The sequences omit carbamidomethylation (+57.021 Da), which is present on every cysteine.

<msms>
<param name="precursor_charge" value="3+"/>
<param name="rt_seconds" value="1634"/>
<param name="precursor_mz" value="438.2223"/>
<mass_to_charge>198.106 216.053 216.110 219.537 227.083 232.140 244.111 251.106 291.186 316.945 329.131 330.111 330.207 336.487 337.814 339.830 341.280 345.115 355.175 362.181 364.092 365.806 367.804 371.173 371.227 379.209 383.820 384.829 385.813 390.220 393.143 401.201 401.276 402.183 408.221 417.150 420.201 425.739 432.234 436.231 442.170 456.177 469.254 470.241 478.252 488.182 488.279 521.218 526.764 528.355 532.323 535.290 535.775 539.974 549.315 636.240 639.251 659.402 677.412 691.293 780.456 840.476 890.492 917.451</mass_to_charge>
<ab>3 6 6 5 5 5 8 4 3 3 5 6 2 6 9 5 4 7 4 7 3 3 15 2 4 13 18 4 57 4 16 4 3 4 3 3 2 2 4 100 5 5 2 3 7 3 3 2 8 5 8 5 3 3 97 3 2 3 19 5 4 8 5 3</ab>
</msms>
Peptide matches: {"GWNDYKLGFGR": "near certain, 99%"}
Modified residues: none
Molecular formula: C61H85N17O16
Monoisotopic mass: 1311.6360 Da
Mass error: +6.9 ppm
Intensity explained: 52%
Cleavages seen: 8 of 10
Precursor neutral mass: 1311.645 Da
Stretches of unproven order: G1-W2, G10-R11
Peaks accounted for: 436.231 = y4, 549.315 = y5, 677.412 = y6, 393.143 = internal NDY, 379.209 = y3, 840.476 = y7, 244.111 = b2, 526.764 = y9-NH3^2, 362.181 = y3-NH3, 478.252 = y8^2, 216.110 = a2, 232.140 = y2, 636.240 = b5, 469.254 = y8-H2O^2

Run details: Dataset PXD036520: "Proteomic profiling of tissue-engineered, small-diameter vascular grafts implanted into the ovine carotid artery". This one is from Ovis aries. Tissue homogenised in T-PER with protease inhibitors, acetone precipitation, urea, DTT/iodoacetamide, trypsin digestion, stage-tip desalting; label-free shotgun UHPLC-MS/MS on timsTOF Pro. Digestion of the proteins employed trypsin. The instrument in this experiment was timsTOF Pro.